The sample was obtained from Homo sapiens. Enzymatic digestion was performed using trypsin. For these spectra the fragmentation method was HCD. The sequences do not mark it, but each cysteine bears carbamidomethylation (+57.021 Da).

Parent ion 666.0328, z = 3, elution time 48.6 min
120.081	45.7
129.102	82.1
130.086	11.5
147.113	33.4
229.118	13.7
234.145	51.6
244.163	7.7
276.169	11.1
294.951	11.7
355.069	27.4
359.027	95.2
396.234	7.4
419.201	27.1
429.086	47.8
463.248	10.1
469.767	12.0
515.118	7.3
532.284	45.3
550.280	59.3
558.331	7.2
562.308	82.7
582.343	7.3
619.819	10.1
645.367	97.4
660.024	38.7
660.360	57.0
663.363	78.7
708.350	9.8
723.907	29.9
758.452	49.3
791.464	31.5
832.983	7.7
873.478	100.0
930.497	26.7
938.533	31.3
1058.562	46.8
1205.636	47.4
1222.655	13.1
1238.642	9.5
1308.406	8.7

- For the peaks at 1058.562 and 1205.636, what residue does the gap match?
  The residue matching the gap of 147.074 is phenylalanine (F), residue mass 147.068.

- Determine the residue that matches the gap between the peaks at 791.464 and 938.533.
  Here the gap is 147.069, a match for phenylalanine (F) with its residue mass of 147.068.

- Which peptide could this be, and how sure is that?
  RFDLLLDGQFKISGTASK (confidence 99%)

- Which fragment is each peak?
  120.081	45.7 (Imm-F)
129.102	82.1 (y1-H2O)
130.086	11.5 (y1-NH3)
147.113	33.4 (y1)
229.118	13.7 (internal DL)
234.145	51.6 (y2)
244.163	7.7 (?)
276.169	11.1 (internal FK)
294.951	11.7 (?)
355.069	27.4 (?)
359.027	95.2 (?)
396.234	7.4 (y8++)
419.201	27.1 (b3)
429.086	47.8 (?)
463.248	10.1 (y5)
469.767	12.0 (y9++)
515.118	7.3 (?)
532.284	45.3 (b4)
550.280	59.3 (y6)
558.331	7.2 (?)
562.308	82.7 (y11++)
582.343	7.3 (?)
619.819	10.1 (y12++)
645.367	97.4 (b5)
660.024	38.7 (p-H2O+++)
660.360	57.0 (p-NH3+++)
663.363	78.7 (y7)
708.350	9.8 (?)
723.907	29.9 (b12++)
758.452	49.3 (b6)
791.464	31.5 (y8)
832.983	7.7 (?)
873.478	100.0 (b7)
930.497	26.7 (b8)
938.533	31.3 (y9)
1058.562	46.8 (b9)
1205.636	47.4 (b10)
1222.655	13.1 (?)
1238.642	9.5 (y12)
1308.406	8.7 (?)

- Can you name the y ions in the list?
  y1, y2, y5, y6, y7, y8, y9, y11 and y12.